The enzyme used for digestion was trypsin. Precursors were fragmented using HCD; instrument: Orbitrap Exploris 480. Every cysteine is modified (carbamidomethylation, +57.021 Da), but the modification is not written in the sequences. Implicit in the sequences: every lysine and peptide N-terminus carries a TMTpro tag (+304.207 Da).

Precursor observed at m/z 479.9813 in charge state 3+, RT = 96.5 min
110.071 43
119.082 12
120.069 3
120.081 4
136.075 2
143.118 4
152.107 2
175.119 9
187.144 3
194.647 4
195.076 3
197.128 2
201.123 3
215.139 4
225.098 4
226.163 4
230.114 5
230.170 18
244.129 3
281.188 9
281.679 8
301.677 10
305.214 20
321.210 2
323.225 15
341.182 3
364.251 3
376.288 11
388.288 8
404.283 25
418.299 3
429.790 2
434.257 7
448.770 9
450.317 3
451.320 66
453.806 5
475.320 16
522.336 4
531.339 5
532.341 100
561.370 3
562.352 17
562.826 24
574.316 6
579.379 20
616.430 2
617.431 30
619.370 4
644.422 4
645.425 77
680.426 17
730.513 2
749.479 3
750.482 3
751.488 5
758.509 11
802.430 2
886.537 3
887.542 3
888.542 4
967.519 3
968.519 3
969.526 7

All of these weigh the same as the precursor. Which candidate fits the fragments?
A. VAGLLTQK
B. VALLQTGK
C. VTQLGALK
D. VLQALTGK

Option A, VAGLLTQK. Matched b and y ions by option: 9 for A, 4 for B, 3 for C and 4 for D.

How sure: 99%
Fragment annotation: 187.144 (int LT-CO), 197.128 (int LT-H2O), 215.139 (int LT), 226.163 (y1++), 230.114 (int TQ), 281.679 (y2-NH3++), 305.214 (tag ion), 376.288 (a1), 404.283 (b1), 451.320 (y1), 475.320 (b2), 532.341 (b3), 561.370 (y2-H2O), 562.352 (y2-NH3), 579.379 (y2), 617.431 (a4), 645.425 (b4), 680.426 (y3), 730.513 (a5), 758.509 (b5)